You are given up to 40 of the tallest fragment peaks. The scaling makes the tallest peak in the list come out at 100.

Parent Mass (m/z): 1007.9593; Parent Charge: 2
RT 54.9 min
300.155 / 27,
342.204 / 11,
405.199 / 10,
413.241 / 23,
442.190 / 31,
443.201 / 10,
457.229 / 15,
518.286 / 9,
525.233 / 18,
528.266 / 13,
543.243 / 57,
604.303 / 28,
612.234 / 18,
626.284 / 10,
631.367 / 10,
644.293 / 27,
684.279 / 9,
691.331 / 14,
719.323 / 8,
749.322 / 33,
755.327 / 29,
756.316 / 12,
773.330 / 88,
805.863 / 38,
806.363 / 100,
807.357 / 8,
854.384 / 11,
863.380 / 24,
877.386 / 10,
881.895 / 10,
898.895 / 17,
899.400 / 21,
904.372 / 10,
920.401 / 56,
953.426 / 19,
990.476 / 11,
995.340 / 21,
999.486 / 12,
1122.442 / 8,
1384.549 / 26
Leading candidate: PNTETTEFSDFDLLDALS (almost certain, 99%)
Modifications: none; Molecular formula: C88H131N19O35; Theoretical neutral mass: 2013.9055 Da; Precursor error: -0.7 ppm; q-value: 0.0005; Precursor neutral mass: 2013.904 Da
Fragment annotation:
y4	405.199
y5	518.286
y6	631.367
b4	442.190
b5	543.243
b6	644.293
b7	773.330
b8	920.401
b10	1122.442
b12	1384.549
y9-H2O	990.476
b5-H2O	525.233
b6-H2O	626.284
b7-H2O	755.327
b7-NH3	756.316
internal LDA	300.155
internal DLL	342.204
internal LLDA	413.241
internal DLLD	457.229

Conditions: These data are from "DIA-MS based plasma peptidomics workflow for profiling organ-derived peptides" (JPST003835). Sampled organism(s): Mus musculus. The sample: material: plasma; extract: endogenous peptide extract. Measurement was carried out with no protease digestion. Run on timsTOF HT.